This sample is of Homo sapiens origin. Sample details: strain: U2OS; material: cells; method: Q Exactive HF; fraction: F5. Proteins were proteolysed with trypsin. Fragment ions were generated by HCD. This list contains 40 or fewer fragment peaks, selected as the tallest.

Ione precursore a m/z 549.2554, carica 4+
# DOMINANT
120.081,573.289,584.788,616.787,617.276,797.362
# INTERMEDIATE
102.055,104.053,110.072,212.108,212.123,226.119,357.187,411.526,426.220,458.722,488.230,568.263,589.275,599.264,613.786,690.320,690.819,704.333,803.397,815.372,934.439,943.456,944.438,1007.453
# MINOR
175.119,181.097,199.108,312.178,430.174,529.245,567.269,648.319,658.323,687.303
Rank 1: RAEMEPTFPQGM[Oxidation]VMFNHR (confidence 0.99)
Modifications: oxidation on M12
Error: +0.3 ppm
Share of listed intensity explained: 92%
Order not fixed by the main ion series: R1-E3, P6-T7, G11-M12
What each peak is:
102.06 → E immonium
104.05 → M immonium
110.07 → H immonium
120.08 → F immonium
175.12 → y(1)+
181.10 → PT-H2O internal
199.11 → PT internal
226.12 → PQ internal
312.18 → y(2)+
357.19 → b(3)+
411.53 → y(10)+++
426.22 → y(3)+
430.17 → PQGM[Oxidation] internal
488.23 → b(4)+
529.25 → PQGM[Oxidation]V internal
568.26 → y(9)++
573.29 → y(4)+
584.79 → y(10)-CH4SO++
589.28 → a(5)+
599.26 → b(5)-H2O+
613.79 → b(11)-H2O++
616.79 → y(10)++
617.28 → b(5)+
658.32 → y(11)-CH4SO++
687.30 → y(5)-NH3+
690.32 → y(11)++
690.82 → y(11)++ isotope
704.33 → y(5)+
797.36 → b(7)-H2O+
803.40 → y(6)+
815.37 → b(7)+
943.46 → y(8)-CH4SO+
944.44 → b(8)-H2O+
1007.45 → y(8)+